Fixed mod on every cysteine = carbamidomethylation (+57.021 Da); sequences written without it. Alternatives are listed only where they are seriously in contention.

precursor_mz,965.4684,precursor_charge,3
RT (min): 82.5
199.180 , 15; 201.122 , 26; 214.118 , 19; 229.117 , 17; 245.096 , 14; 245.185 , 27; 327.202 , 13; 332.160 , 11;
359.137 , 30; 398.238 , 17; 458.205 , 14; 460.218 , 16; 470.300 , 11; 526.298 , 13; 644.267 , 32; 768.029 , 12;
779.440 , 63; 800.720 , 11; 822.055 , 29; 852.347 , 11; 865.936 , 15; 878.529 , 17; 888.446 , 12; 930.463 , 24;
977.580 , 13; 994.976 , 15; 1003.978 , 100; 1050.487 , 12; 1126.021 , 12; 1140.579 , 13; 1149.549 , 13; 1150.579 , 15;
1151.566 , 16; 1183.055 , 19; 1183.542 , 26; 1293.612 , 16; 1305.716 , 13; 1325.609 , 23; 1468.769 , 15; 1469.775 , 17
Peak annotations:
| m/z | ion |
|---|---|
| 245.185 | y2 +LI |
| 888.446 | y8 |
| 470.300 | b4 |
| 865.936 | b14^2+ |
| 930.463 | b15^2+ +E |
| 1003.978 | b16^2+ +M(ox) |
| 1126.021 | b18^2+ +PM(ox) |
| 1183.055 | b19^2+ +N |
| 1325.609 | b22^2+ +VAD |
| 994.976 | b16-H2O^2+ |
| 199.180 | a2 |
| 359.137 | int PM(ox)N |
| 458.205 | int PM(ox)NV |
| 644.267 | int PM(ox)NVAD |
Candidates, best first:
#1 ILKDIEQFYNTHIDEM(ox)PM(ox)NVADLI 90%
Elemental formula: C128H200N30O42S2
Calculated mass: 2893.3878 Da
Precursor error: -1.5 ppm
Cleavages seen: 7 of 23
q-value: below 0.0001
Measured neutral mass: 2893.383 Da

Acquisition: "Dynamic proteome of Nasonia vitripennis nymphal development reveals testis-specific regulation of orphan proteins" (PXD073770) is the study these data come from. Sample species: Nasonia vitripennis. Peptides were generated by digestion with trypsin. What were the spectra measured on? Q Exactive HF.